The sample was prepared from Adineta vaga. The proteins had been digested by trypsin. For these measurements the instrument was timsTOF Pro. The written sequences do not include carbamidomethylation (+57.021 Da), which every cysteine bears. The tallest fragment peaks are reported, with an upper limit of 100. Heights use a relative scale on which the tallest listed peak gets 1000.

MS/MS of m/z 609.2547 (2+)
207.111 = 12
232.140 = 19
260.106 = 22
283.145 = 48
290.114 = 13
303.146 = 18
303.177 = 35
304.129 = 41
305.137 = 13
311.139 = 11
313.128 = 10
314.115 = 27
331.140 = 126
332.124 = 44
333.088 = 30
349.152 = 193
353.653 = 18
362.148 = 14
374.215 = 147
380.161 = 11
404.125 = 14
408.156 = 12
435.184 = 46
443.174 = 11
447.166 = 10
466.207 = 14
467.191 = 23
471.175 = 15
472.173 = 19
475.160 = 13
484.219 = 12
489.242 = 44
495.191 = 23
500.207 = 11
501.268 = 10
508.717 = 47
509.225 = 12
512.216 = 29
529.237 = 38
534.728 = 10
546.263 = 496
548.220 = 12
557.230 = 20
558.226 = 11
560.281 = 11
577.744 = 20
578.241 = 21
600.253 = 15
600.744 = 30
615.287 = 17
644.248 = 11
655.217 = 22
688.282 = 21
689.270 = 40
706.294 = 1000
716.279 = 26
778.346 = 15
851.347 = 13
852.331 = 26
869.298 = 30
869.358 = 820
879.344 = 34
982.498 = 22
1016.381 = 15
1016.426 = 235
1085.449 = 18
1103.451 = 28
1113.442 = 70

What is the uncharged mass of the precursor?
1216.495 Da, the result of (m/z minus 1.00728) times 2.

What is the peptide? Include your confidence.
{"NSFYCGDAAGR": "99%"}

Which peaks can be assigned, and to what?
y2 (232.140) | internal FY-CO (283.145) | y3 (303.177) | internal FY (311.139) | b3-H2O (331.140) | b3-NH3 (332.124) | internal CGD (333.088) | b3 (349.152) | y7²⁺ (353.653) | y4 (374.215) | internal CGDA (404.125) | y8²⁺ (435.184) | a4 (484.219) | y5 (489.242) | b4-NH3 (495.191) | y9-NH3²⁺ (500.207) | y9²⁺ (508.717) | b4 (512.216) | y6-NH3 (529.237) | y6 (546.263) | p-H2O²⁺ (600.253) | p-NH3²⁺ (600.744) | b5-NH3 (655.217) | y7-H2O (688.282) | y7-NH3 (689.270) | y7 (706.294) | y8-H2O (851.347) | y8-NH3 (852.331) | y8 (869.358) | y9 (1016.426) | y10-H2O (1085.449) | y10 (1103.451)

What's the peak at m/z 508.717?
m/z 508.717 is y9²⁺: the last 9 residues (FYCGDAAGR), charge 2+.

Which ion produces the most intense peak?
Peak at m/z 706.294, assigned y7: the last 7 residues (CGDAAGR), charge 1+.

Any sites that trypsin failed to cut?
No missed cleavages.